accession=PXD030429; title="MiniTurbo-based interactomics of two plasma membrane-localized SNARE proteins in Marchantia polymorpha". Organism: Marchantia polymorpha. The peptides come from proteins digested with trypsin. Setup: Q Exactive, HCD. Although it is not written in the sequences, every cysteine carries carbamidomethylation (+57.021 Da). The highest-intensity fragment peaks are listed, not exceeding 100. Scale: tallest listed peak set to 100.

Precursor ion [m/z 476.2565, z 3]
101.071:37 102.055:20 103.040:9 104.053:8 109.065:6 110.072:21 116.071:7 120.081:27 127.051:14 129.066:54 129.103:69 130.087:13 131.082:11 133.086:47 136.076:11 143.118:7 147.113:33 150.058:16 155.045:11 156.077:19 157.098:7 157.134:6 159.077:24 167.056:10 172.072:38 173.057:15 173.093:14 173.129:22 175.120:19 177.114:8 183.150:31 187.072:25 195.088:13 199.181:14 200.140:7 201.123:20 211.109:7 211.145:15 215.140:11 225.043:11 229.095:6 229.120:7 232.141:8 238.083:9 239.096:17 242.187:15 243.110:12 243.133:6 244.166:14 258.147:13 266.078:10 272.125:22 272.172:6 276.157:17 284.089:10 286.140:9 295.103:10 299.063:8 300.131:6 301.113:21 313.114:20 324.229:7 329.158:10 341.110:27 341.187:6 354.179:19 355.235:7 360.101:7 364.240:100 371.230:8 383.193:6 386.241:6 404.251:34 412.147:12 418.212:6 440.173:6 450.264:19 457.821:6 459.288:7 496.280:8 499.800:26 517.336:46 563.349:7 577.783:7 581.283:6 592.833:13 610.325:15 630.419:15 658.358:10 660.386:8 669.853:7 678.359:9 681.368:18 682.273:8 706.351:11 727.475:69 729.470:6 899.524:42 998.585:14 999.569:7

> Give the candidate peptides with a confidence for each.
{"AGNGEVGDPIIKEK": "99%"}

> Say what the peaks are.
[(101.071, "a2"), (102.055, "immonium E"), (129.066, "b2"), (129.103, "y1-H2O"), (130.087, "y1-NH3"), (147.113, "y1"), (229.095, "int. GNG"), (243.110, "b3"), (258.147, "y2-H2O"), (272.125, "int. VGD"), (276.157, "y2"), (286.140, "int. GEV"), (300.131, "b4"), (301.113, "int. NGE"), (324.229, "int. PII"), (355.235, "y6-H2O++"), (364.240, "y6++"), (371.230, "int. IKE"), (383.193, "int. GDPI"), (386.241, "y3-H2O"), (404.251, "y3"), (412.147, "b5-NH3"), (450.264, "y8++"), (499.800, "y9++"), (517.336, "y4"), (592.833, "y11++"), (630.419, "y5"), (669.853, "y13-NH3++"), (678.359, "y13++"), (727.475, "y6"), (899.524, "y8"), (998.585, "y9")]

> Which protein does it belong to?
ARID domain-containing protein (MARPO_0013s0062, A0A2R6XIB9), residues 356 to 369.